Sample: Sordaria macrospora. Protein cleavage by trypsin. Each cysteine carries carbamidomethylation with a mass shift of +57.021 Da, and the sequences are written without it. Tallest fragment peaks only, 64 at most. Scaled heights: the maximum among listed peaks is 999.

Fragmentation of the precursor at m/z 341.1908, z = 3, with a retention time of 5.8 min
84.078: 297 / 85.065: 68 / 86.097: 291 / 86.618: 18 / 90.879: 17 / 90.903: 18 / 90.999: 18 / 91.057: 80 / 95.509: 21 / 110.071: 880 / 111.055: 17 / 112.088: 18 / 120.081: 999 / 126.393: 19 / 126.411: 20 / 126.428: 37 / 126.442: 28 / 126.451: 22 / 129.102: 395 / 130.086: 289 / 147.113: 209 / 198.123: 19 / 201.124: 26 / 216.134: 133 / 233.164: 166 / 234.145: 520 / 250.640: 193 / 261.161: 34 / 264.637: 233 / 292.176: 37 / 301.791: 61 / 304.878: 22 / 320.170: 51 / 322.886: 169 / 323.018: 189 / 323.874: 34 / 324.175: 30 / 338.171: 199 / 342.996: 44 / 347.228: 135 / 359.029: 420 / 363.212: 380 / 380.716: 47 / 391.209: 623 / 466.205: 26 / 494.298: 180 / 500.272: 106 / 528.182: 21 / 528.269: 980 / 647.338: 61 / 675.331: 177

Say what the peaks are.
[(147.113, "y1 +K"), (234.145, "y2 +S"), (347.228, "y3 +I"), (494.298, "y4 +F"), (320.170, "b2 +RY"), (391.209, "b3 +A"), (528.269, "b4 +H"), (264.637, "b4²⁺"), (675.331, "b5 +F"), (338.171, "b5²⁺"), (129.102, "y1-H2O"), (130.086, "y1-NH3"), (216.134, "y2-H2O"), (292.176, "a2"), (363.212, "a3"), (500.272, "a4"), (647.338, "a5"), (201.124, "internal IS"), (233.164, "internal FI-CO"), (261.161, "internal FI"), (86.097, "imm. L/I"), (110.071, "imm. H"), (112.088, "imm. R-NH3"), (120.081, "imm. F")]

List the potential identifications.
RYAHFISK
Confidence: 0.99

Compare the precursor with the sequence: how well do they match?
By calculation the m/z is 341.1908, which means an error of +0.1 ppm.